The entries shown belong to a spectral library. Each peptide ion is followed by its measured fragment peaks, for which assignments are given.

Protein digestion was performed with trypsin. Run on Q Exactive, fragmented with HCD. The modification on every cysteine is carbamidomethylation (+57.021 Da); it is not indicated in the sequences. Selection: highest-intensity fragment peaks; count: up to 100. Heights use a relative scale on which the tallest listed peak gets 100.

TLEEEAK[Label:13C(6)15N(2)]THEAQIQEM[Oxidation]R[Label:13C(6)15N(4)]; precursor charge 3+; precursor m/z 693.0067
101.072 16 Imm-Q
102.056 3 Imm-E
110.072 2 Imm-H
120.081 3
129.103 6
136.077 2
137.117 15
143.118 7
159.113 3
175.120 9
178.055 2
183.114 2
183.150 8
185.127 6 y1
187.144 100 a2
197.129 2 b2-H2O
211.144 8
215.139 30 b2
228.135 3
241.082 5 int(EE-H2O)
245.162 2
259.094 6 int(EE)
268.165 7 y2-CH4SO
282.181 6
344.183 2 b3
365.218 2
514.767 7
525.270 2 y4-CH4SO
552.279 2
589.266 3 y4
591.804 2
600.803 12
670.848 5
671.336 2
683.344 3
702.352 3 y5
738.372 3 y12^2+
738.871 3 y12^2+ iso1
747.348 10
766.406 2 y6-CH4SO
802.897 2 y13^2+
835.412 6
837.436 6
855.425 3
858.405 3 y14-H2O^2+
867.413 3 y14^2+
891.436 6
896.409 2
899.935 17 y15-CH4SO^2+
919.427 3
922.924 3 y15-H2O^2+
926.471 3
931.945 14 y15^2+
932.935 8
966.477 2
967.480 3
990.461 7
1028.538 9
1029.519 6 b9-H2O
1030.504 5 y8
1103.539 7
1204.589 2
Match probability: 99%

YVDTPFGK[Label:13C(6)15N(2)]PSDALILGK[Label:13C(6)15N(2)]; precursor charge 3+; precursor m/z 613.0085
101.072 4
102.056 4
110.072 13
116.072 2
119.050 5
120.081 23 Imm-F
120.095 2
127.051 2
129.067 2
129.103 9
130.050 1
130.066 3
130.087 2
132.081 1
136.076 100 Imm-Y
137.104 4
137.117 24 y1-H2O
143.118 4 int(LG-CO)
147.113 2
155.127 10 y1
157.134 6 int(AL-CO)
159.078 1
159.092 6
167.093 2
171.077 2
171.113 2 int(LG)
173.129 5
175.120 12
182.129 1
183.113 6
185.128 16 int(AL)
185.165 2
187.109 2
187.145 10
189.087 2 int(DT-CO)
194.139 9 y2-H2O
195.089 2
197.129 2
199.181 20 int(LI-CO)
200.139 6
201.123 6
212.103 5
212.149 13 y2
213.161 2
215.139 6
217.083 5 int(DT)
217.134 6
223.109 8
227.176 6 int(LI)
228.135 3
229.119 2
235.144 50 a2
239.115 9
245.129 4 b2-H2O
251.103 2
263.140 11 b2
302.149 2 int(PFG)
325.233 11 y3
341.210 2
352.197 2
356.069 2
357.070 3
359.169 1
371.191 6
378.165 5 b3
401.166 2
438.259 8 int(PFGK[Label:13C(6)15N(2)])
438.313 2 y4
456.321 1
461.254 1
465.280 2
470.261 11
484.239 5 int(PSDAL)
497.271 3
582.342 2
583.343 9
596.336 5
598.326 2
600.941 2
606.607 10
654.377 6
665.826 2
679.899 6 y13^2+
680.403 6 y13^2+ iso1
699.361 2
709.423 2
710.420 2
730.425 2 y14^2+
767.397 2
778.427 2
787.937 6 y15^2+
804.351 2
812.448 8
913.503 10
921.550 15 y9
975.516 2
996.455 2
1114.672 2 y11
1648.332 2
Match probability: 99%

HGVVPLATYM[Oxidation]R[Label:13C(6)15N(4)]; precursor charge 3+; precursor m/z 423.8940
100.076 3
101.072 8
102.056 10
110.072 21 Imm-H
115.087 7
120.081 35
120.095 4
127.087 6
129.102 12
136.076 43 Imm-Y
137.104 8
137.117 19
140.082 3
141.103 10
143.118 91
145.097 7
155.118 9
155.128 9
157.134 32
159.092 3
167.104 4
171.113 66
173.092 10
173.130 57
175.119 20
176.020 3
183.113 17
183.150 3
185.128 56 y1
195.088 16 b2
201.124 25
203.128 3
211.108 3
211.145 3
223.108 7
226.155 3
227.158 4
228.136 3
230.906 4
237.123 3
239.089 3
245.642 9 b5^2+
254.150 19
255.147 36
266.160 4 a3
268.164 7 y2-CH4SO
272.171 21
276.145 7 b3-H2O
294.156 31 b3
307.143 3
307.184 3
307.685 4
325.225 7
326.227 7
327.199 6
328.703 9 b7-H2O^2+
329.205 14
363.721 4
364.222 12
364.723 48
385.253 3
386.257 9
392.736 9
393.225 90 b4
407.008 3
413.241 9
414.257 13
431.229 7 y3-CH4SO
434.318 7
472.288 36
473.292 83
474.294 99
495.226 4 y3
532.277 22 y4-CH4SO
549.347 9
571.363 4
572.362 20
573.363 34
574.364 34
576.294 4
585.302 10
596.273 8 y4
603.306 22
633.318 3
649.304 3 y5-H2O
663.334 38
667.311 7 y5
672.407 3
673.408 20
674.411 73
675.413 100
684.393 3
685.400 14
716.377 3
727.441 4
728.442 16
734.358 13
735.431 3
745.452 13
746.450 57
Match probability: 99%

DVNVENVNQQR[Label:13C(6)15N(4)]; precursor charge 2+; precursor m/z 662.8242
101.072 15 Imm-Q
102.056 3 Imm-E
120.081 3
120.095 2
127.087 8
129.067 3
136.062 3
136.076 6
137.104 7
137.117 20
141.103 3
142.086 6
152.057 4
155.082 3
155.128 12
160.043 2
169.098 13
173.093 3
173.129 3
178.054 7
183.077 9
185.128 20 y1
186.124 44 int(VN-CO)
187.108 100 a2
197.092 4 b2-H2O
199.181 98
200.103 14
201.125 3
214.119 22 int(VN)
215.103 59 b2
215.139 6
217.107 2
224.103 2
227.066 2
227.176 25
230.115 2
234.133 3
240.098 4
241.083 6
242.114 2
243.111 2 int(NQ)
243.135 9
244.094 3 int(EN)
245.077 2
258.109 10
269.171 14
294.110 2
295.164 2
296.161 3 y2-NH3
297.154 2
311.137 18 b3-H2O
313.186 13 y2
326.138 3
329.107 2
329.146 68 b3
343.161 9 int(NVE)
355.125 7
382.254 2
383.194 2
400.217 4 a4
428.215 10 b4
440.177 3
441.245 9 y3
457.208 3 int(NVEN)
469.289 14
483.292 3
540.325 3
554.296 3
555.291 31 y4
556.278 7
564.237 3
598.323 9
654.358 20 y5
655.350 3
726.384 6
727.367 2
751.373 5 y6-NH3
755.418 14
767.392 3
768.401 48 y6
837.416 3
854.442 8
868.492 9
879.423 9
880.408 9 y7-NH3
890.420 9
896.433 4
897.443 83 y7
907.412 3
908.426 2
969.479 13
970.460 6
996.514 20 y8
997.537 12
1006.480 4
1080.500 6
1098.514 38
1109.526 2
1110.558 19 y9
1111.545 8
Match probability: 90%

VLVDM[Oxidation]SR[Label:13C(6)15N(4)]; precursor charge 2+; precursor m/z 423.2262
101.071 4
102.055 13
110.072 24
115.022 3
115.087 3
120.081 17
127.086 2
129.066 3
129.102 28
129.111 2
130.066 2
130.087 14
131.082 2
136.076 26
137.105 4
137.117 32
141.102 4
143.118 9
147.113 16
151.021 4
155.081 4
155.127 7
159.077 3
160.043 3
167.104 3
171.113 2
171.149 2
173.092 2
173.129 10
175.120 7
178.054 7
183.114 21
185.129 16 y1
185.165 100 a2
186.124 2
199.180 4
201.124 13
204.135 12
210.026 22
212.021 21
212.041 3
213.160 30 b2
215.139 2
220.926 2
228.908 3
249.160 2
260.040 6
265.961 19
272.159 5 y2
280.129 3
287.904 3
288.204 2
331.972 4
355.197 18 y3-CH4SO
359.167 3
419.193 7 y3
470.222 16 y4-CH4SO
501.301 7
533.221 2
534.221 24 y4
568.291 4
569.292 67 y5-CH4SO
610.366 3
632.290 2
633.292 47 y5
642.353 2
643.363 3
682.374 19 y6-CH4SO
744.402 7
746.372 10 y6
Match probability: 99%